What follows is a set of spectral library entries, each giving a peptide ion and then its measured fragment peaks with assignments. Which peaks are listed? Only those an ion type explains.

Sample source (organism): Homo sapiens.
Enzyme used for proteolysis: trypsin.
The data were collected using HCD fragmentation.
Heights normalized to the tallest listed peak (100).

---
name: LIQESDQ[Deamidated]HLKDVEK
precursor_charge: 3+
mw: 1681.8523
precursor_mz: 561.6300
mz: [101.071,102.056,110.072,129.102,130.086,147.113,199.181,227.175,258.145,276.154,490.252,600.299,664.817,665.323,719.843,720.339,728.849]
abundance: [16,24,67,63,25,46,100,23,16,18,11,25,17,19,36,87,48]
ion: ["imm Q","imm E","imm H","y(1)-H2O","y(1)-NH3","y(1)","a(2)","b(2)","y(2)-H2O","y(2)","y(4)","y(10)^2","y(11)^2","y(11)^2 M+1","y(12)-H2O^2","y(12)-NH3^2","y(12)^2"]
ID confidence: good, 90%

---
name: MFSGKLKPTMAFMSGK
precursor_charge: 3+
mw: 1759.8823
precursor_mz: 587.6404
mz: [120.082,129.104,147.114,186.125,204.136,251.124,273.158,279.118,291.169,386.246,422.210,485.238,569.279,581.641,640.315,698.388,741.904,771.357,815.433,872.407,969.462,1097.563]
abundance: [30,49,8,15,15,100,18,8,17,28,9,8,14,6,22,6,56,16,36,17,50,7]
ion: ["imm F","y(1)-H2O","y(1)","y(2)-H2O","y(2)","a(2)","y(3)-H2O","b(2)","y(3)","int SGKL","y(4)","y(9)^2","y(5)","precursor-H2O^3","y(6)","y(13)^2","y(14)^2","y(7)","y(15)^2","y(8)","y(9)","y(10)"]
ID confidence: firm, 99%

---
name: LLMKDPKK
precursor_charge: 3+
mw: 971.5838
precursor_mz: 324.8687
mz: [129.103,130.087,147.113,178.119,186.634,199.181,226.155,227.176,244.130,257.197,258.180,260.143,275.208,354.250,372.261,373.715,375.170,486.312,487.286,583.328,601.338,615.383]
abundance: [93,20,24,13,80,36,36,22,8,19,10,33,24,5,33,6,39,8,8,29,100,10]
ion: ["y(1)-H2O","y(1)-NH3","y(1)","y(3)-NH3^2","y(3)^2","a(2)","int PK","b(2)","int KD","y(2)-H2O","y(2)-NH3","int MK","y(2)","y(3)-H2O","y(3)","y(6)^2","int MKD","b(4)","y(4)","b(5)-H2O","b(5)","y(5)"]
ID confidence: firm, 99%

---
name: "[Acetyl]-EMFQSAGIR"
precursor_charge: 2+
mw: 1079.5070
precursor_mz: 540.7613
mz: [120.081,144.065,158.093,172.061,175.119,251.122,276.135,279.117,288.203,303.101,307.174,345.225,407.174,416.262,503.294,613.339,614.330,631.352,778.420,909.459]
abundance: [53,7,3,10,20,29,11,8,16,32,6,18,6,16,77,10,17,100,71,20]
ion: ["imm F","a(1)","y(1)-NH3","b(1)","y(1)","int MF-CO","int FQ","int MF","y(2)","b(2)","y(6)-H2O^2","y(3)","int MFQ","y(4)","y(5)","y(6)-H2O","y(6)-NH3","y(6)","y(7)","y(8)"]
ID confidence: firm, 99%

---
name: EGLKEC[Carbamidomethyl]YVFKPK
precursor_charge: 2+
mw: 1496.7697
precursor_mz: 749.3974
mz: [120.082,129.103,147.114,187.073,226.157,242.189,244.168,276.173,372.264,428.256,519.333,539.284,557.297,599.821,618.400,656.368,676.340,684.871,685.378,740.392,740.894,862.376,880.396,941.503,961.443,979.470,1070.545,1108.512,1109.518,1126.527,1236.611,1254.626]
abundance: [6,82,10,7,19,5,100,10,11,4,8,8,5,15,5,5,6,9,13,39,57,4,6,10,8,12,18,4,6,11,9,18]
ion: ["imm F","y(1)-H2O","y(1)","b(2)","y(2)-H2O","int LK","y(2)","int FK","y(3)","b(4)","y(4)","b(5)-H2O","b(5)","y(9)^2","y(5)","y(10)^2","b(11)^2","y(11)^2","y(11)^2 M+1","precursor-H2O^2","precursor-NH3^2","b(7)-H2O","b(7)","y(7)","b(8)-H2O","b(8)","y(8)","b(9)-H2O","b(9)-NH3","b(9)","b(10)-H2O","b(10)"]
ID confidence: firm, 99%